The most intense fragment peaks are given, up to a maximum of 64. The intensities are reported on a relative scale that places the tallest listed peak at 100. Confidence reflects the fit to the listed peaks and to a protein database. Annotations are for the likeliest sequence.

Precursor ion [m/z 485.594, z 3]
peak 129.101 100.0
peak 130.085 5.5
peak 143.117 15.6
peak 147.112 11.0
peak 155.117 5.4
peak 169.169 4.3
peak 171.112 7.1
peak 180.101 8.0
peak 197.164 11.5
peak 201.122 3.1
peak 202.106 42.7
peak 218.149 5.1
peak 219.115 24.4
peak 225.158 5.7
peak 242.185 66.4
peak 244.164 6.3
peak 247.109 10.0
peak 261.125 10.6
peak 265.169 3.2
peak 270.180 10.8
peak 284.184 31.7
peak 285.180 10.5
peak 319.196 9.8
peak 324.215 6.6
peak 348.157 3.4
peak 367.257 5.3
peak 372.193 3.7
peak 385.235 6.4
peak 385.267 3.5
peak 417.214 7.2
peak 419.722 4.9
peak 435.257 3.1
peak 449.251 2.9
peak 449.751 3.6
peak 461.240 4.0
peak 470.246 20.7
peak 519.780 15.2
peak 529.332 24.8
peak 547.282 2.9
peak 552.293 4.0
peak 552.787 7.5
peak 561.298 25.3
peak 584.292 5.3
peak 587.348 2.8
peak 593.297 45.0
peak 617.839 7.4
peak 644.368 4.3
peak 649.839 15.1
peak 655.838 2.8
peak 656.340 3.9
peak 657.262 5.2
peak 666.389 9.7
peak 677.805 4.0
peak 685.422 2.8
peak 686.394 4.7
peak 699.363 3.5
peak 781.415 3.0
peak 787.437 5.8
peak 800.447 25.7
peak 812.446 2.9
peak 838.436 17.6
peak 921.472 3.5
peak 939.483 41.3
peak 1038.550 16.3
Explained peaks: 129.101 = a(1), 242.185 = a(2), 593.297 = y(11)++, 939.483 = y(9), 561.298 = y(11)-CH4SO++, 529.332 = y(5), 219.115 = internal M[+15.9949]V-CO, 470.246 = y(9)++, 838.436 = y(8), 1038.550 = y(10), 519.780 = y(10)++, 649.839 = y(12)++, 147.112 = y(1), 270.180 = b(2), 261.125 = internal IM[+15.9949], 247.109 = internal M[+15.9949]V, 319.196 = y(3), 666.389 = y(6), 617.839 = y(12)-CH4SO++, 417.214 = b(3), 130.085 = y(1)-NH3, 584.292 = y(11)-H2O++, 218.149 = y(2), 419.722 = y(8)++, 461.240 = y(9)-H2O++, 656.340 = b(6)-H2O, 921.472 = y(9)-H2O, 348.157 = internal M[+15.9949]VT, 265.169 = y(5)++, 201.122 = y(2)-NH3, 781.415 = y(7), 449.251 = internal HPIT
Proposed peptides:
#1 [+57.0215]-VIM[+15.9949]VTGDHPITAK (fair)
Measured neutral mass: 1453.760 Da

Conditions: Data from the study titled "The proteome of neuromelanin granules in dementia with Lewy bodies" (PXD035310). Material from Homo sapiens was analysed. Protease used: trypsin. Acquired on Orbitrap Fusion Lumos with HCD.